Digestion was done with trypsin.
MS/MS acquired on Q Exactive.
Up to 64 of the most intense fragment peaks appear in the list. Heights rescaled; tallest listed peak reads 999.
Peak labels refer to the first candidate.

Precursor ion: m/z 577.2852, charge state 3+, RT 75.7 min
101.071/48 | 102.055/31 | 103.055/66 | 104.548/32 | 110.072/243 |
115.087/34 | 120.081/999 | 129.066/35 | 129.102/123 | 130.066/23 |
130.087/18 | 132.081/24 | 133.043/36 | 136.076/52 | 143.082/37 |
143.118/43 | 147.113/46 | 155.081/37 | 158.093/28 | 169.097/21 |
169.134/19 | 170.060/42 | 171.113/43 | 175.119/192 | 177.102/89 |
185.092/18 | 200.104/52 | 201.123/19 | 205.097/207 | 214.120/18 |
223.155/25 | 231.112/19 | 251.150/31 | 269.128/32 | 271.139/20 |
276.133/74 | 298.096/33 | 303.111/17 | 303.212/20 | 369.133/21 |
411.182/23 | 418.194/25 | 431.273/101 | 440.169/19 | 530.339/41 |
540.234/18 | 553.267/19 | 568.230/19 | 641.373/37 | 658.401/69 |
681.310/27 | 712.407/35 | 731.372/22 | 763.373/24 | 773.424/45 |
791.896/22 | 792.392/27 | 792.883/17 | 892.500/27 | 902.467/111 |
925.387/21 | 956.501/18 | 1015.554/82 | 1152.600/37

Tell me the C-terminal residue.
Arginine, R.

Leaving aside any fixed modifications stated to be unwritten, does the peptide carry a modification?
Yes, it has carbamidomethylation on C6.

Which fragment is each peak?
101.07 = Q immonium, 102.06 = E immonium, 110.07 = H immonium, 115.09 = AA-CO internal, 120.08 = F immonium, 129.07 = GA internal, 133.04 = C(cam) immonium, 143.08 = AA internal, 158.09 = y1-NH3, 175.12 = y1, 177.10 = a2, 200.10 = GAA internal, 205.10 = b2, 214.12 = AAA internal, 223.16 = HI-CO internal, 251.15 = HI internal, 271.14 = GAAA internal, 276.13 = b3, 298.10 = C(cam)H internal, 303.11 = AAC(cam) internal, 303.21 = y2, 369.13 = AC(cam)H internal, 411.18 = C(cam)HI internal, 431.27 = y4, 440.17 = AAC(cam)H internal, 530.34 = y5, 641.37 = y6-NH3, 658.40 = y6, 763.37 = y14++, 773.42 = y7, 791.90 = y15++, 792.39 = y15++ 13C, 902.47 = y8, 1015.55 = y9, 1152.60 = y10

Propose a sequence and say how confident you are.
FGAAAC(cam)HIEDQVGAKR
ID confidence: 0.99

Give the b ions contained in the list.
b2 and b3.

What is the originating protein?
2-methylisocitrate lyase (prpB, A0ABR4RKH4), residues 108 to 123.

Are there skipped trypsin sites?
The count is 1, after K15.

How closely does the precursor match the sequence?
Theoretical m/z 577.2861; mass error -1.6 ppm.